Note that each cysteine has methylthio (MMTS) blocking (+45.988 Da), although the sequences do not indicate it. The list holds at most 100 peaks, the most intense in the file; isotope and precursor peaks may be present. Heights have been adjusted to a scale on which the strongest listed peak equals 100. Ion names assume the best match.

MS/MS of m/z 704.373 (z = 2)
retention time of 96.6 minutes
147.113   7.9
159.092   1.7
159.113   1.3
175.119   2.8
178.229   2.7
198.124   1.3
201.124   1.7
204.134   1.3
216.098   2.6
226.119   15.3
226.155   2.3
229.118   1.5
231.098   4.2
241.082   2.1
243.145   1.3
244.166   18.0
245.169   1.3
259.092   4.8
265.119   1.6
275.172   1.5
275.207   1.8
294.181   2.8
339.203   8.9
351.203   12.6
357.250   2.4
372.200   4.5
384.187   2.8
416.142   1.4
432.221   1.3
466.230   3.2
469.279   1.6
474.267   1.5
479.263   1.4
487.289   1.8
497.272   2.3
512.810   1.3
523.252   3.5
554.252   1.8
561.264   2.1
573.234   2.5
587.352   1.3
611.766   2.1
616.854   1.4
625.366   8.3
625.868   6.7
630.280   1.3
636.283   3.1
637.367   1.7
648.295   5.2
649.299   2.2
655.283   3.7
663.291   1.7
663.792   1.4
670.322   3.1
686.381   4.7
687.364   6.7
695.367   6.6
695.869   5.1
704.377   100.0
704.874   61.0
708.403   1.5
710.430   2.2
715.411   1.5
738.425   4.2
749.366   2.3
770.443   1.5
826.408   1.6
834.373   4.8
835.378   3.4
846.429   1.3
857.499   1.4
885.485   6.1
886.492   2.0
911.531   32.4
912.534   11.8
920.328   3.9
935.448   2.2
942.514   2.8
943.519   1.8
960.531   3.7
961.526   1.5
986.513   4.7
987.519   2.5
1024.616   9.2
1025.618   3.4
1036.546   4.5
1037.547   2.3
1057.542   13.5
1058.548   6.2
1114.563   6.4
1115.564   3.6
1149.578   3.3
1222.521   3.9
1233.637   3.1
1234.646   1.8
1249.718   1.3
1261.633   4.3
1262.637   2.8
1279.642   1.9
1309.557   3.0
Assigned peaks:
  147.113 y1
  294.181 y2
  351.203 y3
  466.230 y4
  523.252 y5
  670.322 y6
  826.408 y8
  1036.546 y10
  216.098 b2
  372.200 b3
  738.425 b7
  942.514 b9
  1057.542 b10
  1114.563 b11
  1261.633 b12
  710.430 a7
  1233.637 a12
  695.367 precursor-H2O^2+
  704.377 precursor^2+
  695.869 precursor-H2O^2+ isotope
  704.874 precursor^2+ isotope
  943.519 b9 isotope
  1037.547 y10 isotope
  1058.548 b10 isotope
  1115.564 b11 isotope
  1234.646 a12 isotope
  1262.637 b12 isotope
Call: SQRPIGVFGN(deam)GFK
Match confidence: almost certain
Alternatives: none
Monoisotopic mass: 1406.7306 Da
Explained intensity: 51%
Bonds covered: 9 of 12
Protein match: MORC family CW-type zinc finger protein 4 (Morc4, Q8BMD7)
Residues: 114-126
Organism: Mus musculus
Residues whose order the peaks leave open: S1-Q2, P4-I5, G6-V7

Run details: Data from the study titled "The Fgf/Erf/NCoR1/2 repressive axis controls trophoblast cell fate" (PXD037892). The sample was sourced from Mus musculus. Conditions of this sample: strain: TSGFP trophoblast stem cell line; material: trophoblast stem cells; genotype: Tbl1x-3xFlag overexpression; treatment: PD0325901; dose: 3 µM; extract: anti-FLAG co-immunoprecipitation of nuclear extract, on-bead digest; method: Orbitrap Fusion Lumos. Digestion protease: trypsin. Fragmentation type: HCD.